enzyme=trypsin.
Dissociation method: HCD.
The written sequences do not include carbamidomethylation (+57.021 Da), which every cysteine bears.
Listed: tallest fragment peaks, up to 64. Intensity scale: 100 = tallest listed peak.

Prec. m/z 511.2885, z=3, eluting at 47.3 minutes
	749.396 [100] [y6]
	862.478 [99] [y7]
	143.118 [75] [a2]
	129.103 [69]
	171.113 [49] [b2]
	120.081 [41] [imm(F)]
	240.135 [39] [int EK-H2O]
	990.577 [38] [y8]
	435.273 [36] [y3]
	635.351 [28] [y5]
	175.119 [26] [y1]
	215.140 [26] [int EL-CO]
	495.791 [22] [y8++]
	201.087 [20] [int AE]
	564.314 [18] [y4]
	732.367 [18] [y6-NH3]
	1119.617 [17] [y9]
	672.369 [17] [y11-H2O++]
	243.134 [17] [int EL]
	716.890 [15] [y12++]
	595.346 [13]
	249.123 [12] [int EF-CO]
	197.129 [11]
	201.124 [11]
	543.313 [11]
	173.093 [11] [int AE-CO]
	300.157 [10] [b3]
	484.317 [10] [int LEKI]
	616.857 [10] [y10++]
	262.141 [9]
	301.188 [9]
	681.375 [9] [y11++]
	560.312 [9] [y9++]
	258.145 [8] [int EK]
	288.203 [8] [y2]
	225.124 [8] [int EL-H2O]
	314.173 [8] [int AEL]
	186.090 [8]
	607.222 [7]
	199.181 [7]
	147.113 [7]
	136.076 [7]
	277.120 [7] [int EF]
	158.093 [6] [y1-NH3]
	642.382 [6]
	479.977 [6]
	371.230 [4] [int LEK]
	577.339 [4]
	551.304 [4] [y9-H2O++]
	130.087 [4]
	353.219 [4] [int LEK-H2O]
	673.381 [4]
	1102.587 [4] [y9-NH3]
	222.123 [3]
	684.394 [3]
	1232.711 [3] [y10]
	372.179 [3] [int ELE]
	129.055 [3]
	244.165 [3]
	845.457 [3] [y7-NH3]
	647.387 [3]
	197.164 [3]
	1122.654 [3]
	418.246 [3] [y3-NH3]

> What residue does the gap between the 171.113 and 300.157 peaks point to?
A residue mass of 129.043, that of glutamate (E), matches the observed gap of 129.044.

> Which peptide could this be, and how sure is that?
VAELEKINAEFLR
Posterior probability: 99%
Competing matches: none in contention

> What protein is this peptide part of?
Rab GTPase-binding effector protein 1 (RABEP1, Q15276), residues 18 to 30.